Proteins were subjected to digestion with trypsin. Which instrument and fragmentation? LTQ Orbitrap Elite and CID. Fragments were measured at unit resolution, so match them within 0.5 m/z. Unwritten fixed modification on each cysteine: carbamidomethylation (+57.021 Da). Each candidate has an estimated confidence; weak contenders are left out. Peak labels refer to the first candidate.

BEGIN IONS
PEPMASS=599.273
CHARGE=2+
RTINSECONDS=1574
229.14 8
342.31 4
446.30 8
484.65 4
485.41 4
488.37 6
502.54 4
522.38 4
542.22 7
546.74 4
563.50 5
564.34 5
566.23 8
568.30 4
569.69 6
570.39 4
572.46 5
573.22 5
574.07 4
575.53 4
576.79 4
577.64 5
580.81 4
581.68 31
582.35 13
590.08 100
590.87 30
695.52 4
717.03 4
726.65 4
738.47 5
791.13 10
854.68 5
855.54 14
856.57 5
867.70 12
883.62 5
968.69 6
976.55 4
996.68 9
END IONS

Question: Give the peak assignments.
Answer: 488.37 (y4), 867.70 (y7), 996.68 (y8), 446.30 (b4), 342.31 (y3-NH3), 572.46 (y5-NH3), 590.08 (precursor-H2O++)

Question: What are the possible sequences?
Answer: NSEDYTEALR (high)

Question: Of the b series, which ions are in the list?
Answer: b4.

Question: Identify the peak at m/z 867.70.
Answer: The signal at m/z 867.70 corresponds to y7, namely the last 7 residues (DYTEALR), charge 1+.

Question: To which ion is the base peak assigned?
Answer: At m/z 590.08 the ion is precursor-H2O++, which denotes the whole peptide after loss of water.

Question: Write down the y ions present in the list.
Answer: y4, y7 and y8.